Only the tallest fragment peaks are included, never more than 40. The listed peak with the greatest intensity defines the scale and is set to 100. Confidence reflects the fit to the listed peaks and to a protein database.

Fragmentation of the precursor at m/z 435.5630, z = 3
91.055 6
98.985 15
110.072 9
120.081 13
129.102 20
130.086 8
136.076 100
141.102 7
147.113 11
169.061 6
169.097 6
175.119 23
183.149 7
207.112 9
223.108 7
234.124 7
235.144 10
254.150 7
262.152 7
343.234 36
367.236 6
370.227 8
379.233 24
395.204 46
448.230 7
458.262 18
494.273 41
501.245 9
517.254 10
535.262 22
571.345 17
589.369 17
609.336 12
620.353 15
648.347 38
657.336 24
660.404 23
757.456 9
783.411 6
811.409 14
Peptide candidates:
1. RQYSLYVGYR (prob. 99%)
Modified residues: none | Calculated monoisotopic mass: 1303.6673 Da | Error: -0.1 ppm | Explained intensity: 51% | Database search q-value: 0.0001 | Precursor neutral mass: 1303.667 Da | Order not shown by the fragments: R1-Y3, G8-Y9
Ions assigned:
91.055 6 (unassigned)
98.985 15 (unassigned)
110.072 9 (unassigned)
120.081 13 (unassigned)
129.102 20 (unassigned)
130.086 8 (unassigned)
136.076 100 (imm Y)
141.102 7 (unassigned)
147.113 11 (unassigned)
169.061 6 (unassigned)
169.097 6 (unassigned)
175.119 23 (y1)
183.149 7 (unassigned)
207.112 9 (unassigned)
223.108 7 (unassigned)
234.124 7 (unassigned)
235.144 10 (unassigned)
254.150 7 (unassigned)
262.152 7 (unassigned)
343.234 36 (unassigned)
367.236 6 (unassigned)
370.227 8 (unassigned)
379.233 24 (unassigned)
395.204 46 (y3)
448.230 7 (b3)
458.262 18 (unassigned)
494.273 41 (y4)
501.245 9 (unassigned)
517.254 10 (b4-18)
535.262 22 (b4)
571.345 17 (unassigned)
589.369 17 (unassigned)
609.336 12 (unassigned)
620.353 15 (a5)
648.347 38 (b5)
657.336 24 (y5)
660.404 23 (unassigned)
757.456 9 (unassigned)
783.411 6 (a6)
811.409 14 (b6)

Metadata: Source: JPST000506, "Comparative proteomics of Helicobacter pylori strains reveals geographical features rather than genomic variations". Cleavage enzyme: trypsin.